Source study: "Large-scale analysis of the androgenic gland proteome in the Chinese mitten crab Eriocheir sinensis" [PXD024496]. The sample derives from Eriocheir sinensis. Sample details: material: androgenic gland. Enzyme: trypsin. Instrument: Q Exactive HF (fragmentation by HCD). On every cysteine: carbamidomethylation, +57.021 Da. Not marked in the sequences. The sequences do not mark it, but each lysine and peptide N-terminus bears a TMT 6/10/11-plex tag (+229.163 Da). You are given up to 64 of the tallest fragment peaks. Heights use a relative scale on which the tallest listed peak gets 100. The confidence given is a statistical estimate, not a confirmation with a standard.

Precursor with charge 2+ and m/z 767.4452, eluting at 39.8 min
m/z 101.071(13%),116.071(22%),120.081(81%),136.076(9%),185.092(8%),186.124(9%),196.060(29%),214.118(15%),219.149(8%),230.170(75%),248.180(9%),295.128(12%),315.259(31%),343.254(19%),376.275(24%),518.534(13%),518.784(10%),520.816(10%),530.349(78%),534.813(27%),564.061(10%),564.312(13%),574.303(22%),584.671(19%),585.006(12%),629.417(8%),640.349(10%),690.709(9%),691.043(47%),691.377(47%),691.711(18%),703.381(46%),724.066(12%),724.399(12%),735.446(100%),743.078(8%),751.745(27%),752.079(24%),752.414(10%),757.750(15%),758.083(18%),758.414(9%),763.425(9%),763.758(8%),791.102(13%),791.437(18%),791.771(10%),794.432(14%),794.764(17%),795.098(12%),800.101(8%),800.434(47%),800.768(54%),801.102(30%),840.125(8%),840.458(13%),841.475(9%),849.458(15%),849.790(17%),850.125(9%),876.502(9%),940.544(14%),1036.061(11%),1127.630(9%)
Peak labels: 376.28 is y1 +K, 530.35 is y3 +PG, 629.42 is y4 +V, 343.25 is b1 +I, 841.48 is b6-CH4SO, 940.54 is b7-CH4SO, 315.26 is a1, 735.45 is precursor-CH4SO²⁺, 120.08 is immonium F, 230.17 is whole tag
Possible sequences:
#1 IM(+15.99)GPNFVPGK 98%
Modifications: oxidation on M2; Precursor mass error: -2.1 ppm; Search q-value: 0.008; Observed mass: 1532.876 Da; Stretches of unproven order: M2-F6, P8-G9